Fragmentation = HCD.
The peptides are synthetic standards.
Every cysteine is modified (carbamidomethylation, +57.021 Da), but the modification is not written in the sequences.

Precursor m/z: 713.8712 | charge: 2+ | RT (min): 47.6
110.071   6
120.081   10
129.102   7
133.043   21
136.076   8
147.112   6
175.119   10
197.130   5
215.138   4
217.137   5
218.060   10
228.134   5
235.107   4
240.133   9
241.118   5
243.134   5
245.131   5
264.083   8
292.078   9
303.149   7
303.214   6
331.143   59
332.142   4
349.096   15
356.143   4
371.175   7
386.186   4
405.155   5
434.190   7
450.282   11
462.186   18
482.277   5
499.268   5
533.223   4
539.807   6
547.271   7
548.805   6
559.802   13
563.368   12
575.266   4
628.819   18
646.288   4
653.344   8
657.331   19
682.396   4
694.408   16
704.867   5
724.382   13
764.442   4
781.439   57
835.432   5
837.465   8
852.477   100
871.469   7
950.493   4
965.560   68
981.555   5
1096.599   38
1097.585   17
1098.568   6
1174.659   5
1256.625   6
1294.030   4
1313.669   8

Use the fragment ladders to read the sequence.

The precursor, m/z 713.8712 with charge state 2+, has neutral mass 1425.728 Da.

y series read C-terminus first; origin at water plus a proton (19.018):
y1 147.112: +128.094 = K
y2 303.214: +156.102 = R
y3 450.282: +147.068 = F
y4 563.368: +113.086 = L/I
y5 694.408: +131.040 = M
y6 781.439: +87.031 = S
y7 852.477: +71.038 = A
y8 965.560: +113.083 = L/I
y9 1096.599: +131.039 = M
y10 1256.625: +160.026 = C(+57.02)
Subtract the last y ion from the whole peptide (MH+): 170.11 = maybe A + V, or G + L/I; order not shown

b ions: N-terminus first, starting mass one proton (1.007):
b ion 331.143: +330.136 = a gap (residues unknown)
b ion 462.186: +131.043 = M
b ion 575.266: +113.080 = L/I

What the steps support is [170.11 Da]CMLASMLFRK; they leave the rest open. Any L could be I.

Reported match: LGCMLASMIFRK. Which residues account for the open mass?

The gap of 170.11 is LG, calculated 170.106.
Peptide mass: 1425.729 Da (calculated).

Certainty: 99%
Identified fragments: 852.477 = y7, 965.560 = y8, 331.143 = b3, 781.439 = y6, 1096.599 = y9, 133.043 = imm C(cam), 657.331 = y11++, 628.819 = y10++, 462.186 = b4, 694.408 = y5, 563.368 = y4, 450.282 = y3, 218.060 = GC internal, 120.081 = imm F, 292.078 = CM internal, 264.083 = CM-CO internal, 129.102 = y1-H2O, 434.190 = a4, 303.149 = a3, 547.271 = a5, 147.112 = y1, 1256.625 = y10, 303.214 = y2, 548.805 = y9++, 217.137 = ML-CO internal, 704.867 = prec-H2O++, 245.131 = ML internal, 575.266 = b5